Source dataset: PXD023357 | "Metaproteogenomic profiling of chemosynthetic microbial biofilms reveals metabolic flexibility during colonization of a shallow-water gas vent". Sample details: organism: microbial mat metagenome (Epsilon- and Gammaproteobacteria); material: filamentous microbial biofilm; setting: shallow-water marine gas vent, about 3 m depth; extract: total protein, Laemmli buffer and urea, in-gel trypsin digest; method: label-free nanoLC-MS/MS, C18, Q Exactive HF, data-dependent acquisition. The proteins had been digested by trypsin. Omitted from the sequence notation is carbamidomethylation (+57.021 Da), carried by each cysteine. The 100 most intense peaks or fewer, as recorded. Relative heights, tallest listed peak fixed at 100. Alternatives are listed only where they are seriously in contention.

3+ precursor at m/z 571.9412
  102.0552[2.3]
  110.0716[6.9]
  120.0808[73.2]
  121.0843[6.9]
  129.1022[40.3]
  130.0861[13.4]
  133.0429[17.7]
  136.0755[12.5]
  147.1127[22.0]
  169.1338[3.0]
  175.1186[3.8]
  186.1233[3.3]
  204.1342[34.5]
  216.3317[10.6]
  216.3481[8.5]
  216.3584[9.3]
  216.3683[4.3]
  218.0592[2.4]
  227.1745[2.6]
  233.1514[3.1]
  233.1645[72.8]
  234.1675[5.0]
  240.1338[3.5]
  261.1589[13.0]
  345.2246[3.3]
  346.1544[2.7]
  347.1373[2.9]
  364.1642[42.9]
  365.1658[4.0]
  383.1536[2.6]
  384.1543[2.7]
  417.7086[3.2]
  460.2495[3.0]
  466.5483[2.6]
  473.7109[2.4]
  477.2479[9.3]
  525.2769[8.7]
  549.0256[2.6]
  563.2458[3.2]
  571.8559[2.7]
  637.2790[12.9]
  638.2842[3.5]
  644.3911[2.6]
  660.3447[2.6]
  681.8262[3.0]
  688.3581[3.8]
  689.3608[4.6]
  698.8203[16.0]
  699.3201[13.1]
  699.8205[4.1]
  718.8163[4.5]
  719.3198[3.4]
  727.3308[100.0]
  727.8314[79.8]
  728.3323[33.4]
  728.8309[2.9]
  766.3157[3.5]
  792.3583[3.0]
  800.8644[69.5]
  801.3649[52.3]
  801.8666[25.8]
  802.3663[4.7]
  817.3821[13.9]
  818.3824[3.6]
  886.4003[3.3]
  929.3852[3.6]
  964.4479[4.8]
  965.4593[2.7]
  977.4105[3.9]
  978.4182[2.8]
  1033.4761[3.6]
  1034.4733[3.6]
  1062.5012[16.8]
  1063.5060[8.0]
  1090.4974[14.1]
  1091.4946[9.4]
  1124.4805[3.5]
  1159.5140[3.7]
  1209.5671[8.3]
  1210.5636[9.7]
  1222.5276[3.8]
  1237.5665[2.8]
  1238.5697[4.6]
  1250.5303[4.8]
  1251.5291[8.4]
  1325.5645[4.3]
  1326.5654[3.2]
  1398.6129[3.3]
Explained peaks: 147.1127 y1 +K, 204.1342 y2 +G, 364.1642 y3 +C, 477.2479 y4 +L, 637.2790 y5 +C, 766.3157 y6 +E, 929.3852 y7 +Y, 698.8203 y11^2, 727.3308 y12^2 +G, 800.8644 y13^2 +F, 261.1589 b2 +IF, 1237.5665 b10, 129.1022 y1-18, 130.0861 y1-17, 186.1233 y2-18, 346.1544 y3-18, 347.1373 y3-17, 718.8163 y12-17^2, 792.3583 y13-17^2, 233.1645 a2, 1209.5671 a10, 218.0592 int CG, 102.0552 immonium E, 120.0808 immonium F, 133.0429 immonium C(cam), 136.0755 immonium Y, 121.0843 immonium F+i, 234.1675 a2+i, 365.1658 y3+i, 638.2842 y5+i, 699.3201 y11^2+i, 699.8205 y11^2+2i, 719.3198 y12-17^2+i, 727.8314 y12^2+i, 728.3323 y12^2+2i, 728.8309 y12^2+3i, 801.3649 y13^2+i, 801.8666 y13^2+2i, 802.3663 y13^2+3i, 1210.5636 a10+i
Proposed peptide: IFGPVRDYECLCGK, probability 99%
PTMs: only the fixed ones | Formula: C75H116N20O22S2 | Mass error: +0.2 ppm | Precursor neutral mass: 1712.802 Da | Stretches of unproven order: P4-D7